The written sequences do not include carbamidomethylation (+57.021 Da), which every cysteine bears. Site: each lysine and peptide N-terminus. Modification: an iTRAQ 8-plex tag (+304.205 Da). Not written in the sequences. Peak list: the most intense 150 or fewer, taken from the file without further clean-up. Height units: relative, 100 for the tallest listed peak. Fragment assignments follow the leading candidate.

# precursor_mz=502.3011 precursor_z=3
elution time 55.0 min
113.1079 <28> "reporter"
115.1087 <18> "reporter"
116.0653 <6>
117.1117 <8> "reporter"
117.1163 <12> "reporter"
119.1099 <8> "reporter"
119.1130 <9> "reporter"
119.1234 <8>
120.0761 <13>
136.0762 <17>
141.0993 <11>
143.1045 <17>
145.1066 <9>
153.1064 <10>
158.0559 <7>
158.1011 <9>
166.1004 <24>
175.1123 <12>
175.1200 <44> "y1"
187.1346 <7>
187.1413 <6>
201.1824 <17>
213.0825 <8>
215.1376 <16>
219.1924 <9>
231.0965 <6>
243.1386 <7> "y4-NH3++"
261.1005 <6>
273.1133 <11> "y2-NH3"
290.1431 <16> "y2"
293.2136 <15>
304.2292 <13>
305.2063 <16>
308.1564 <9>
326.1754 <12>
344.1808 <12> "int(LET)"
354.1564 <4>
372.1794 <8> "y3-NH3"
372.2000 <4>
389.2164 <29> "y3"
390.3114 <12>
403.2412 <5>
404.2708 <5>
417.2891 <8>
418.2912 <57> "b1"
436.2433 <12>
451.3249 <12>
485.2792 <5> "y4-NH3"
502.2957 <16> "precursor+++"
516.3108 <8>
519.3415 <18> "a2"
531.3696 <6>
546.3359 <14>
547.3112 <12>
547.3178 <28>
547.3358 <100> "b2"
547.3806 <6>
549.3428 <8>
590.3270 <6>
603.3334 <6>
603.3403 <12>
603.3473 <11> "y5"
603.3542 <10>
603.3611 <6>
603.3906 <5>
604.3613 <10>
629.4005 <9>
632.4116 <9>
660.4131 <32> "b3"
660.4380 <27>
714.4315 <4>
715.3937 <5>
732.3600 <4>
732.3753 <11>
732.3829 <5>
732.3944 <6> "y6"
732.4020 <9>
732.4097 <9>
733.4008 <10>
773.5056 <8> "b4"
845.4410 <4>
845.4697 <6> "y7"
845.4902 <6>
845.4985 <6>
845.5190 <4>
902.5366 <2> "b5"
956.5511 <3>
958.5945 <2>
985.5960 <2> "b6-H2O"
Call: LEILETIVDR
Estimated probability: 0.99
Modifications: only the fixed ones
Chemical formula: C60[13C]7H117N16[15N]O21
Theoretical neutral mass: 1503.8815 Da
Error: -0.0 ppm
Intensity explained: 44%
Backbone bonds with an ion: 8 of 9
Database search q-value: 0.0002
Measured neutral mass: 1503.881 Da
Residues whose order the peaks leave open: T6-I7

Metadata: Sample from Felis catus. Sample conditions: time: 7 days post-infection. The digest was prepared with trypsin. MS/MS acquired on TripleTOF 5600.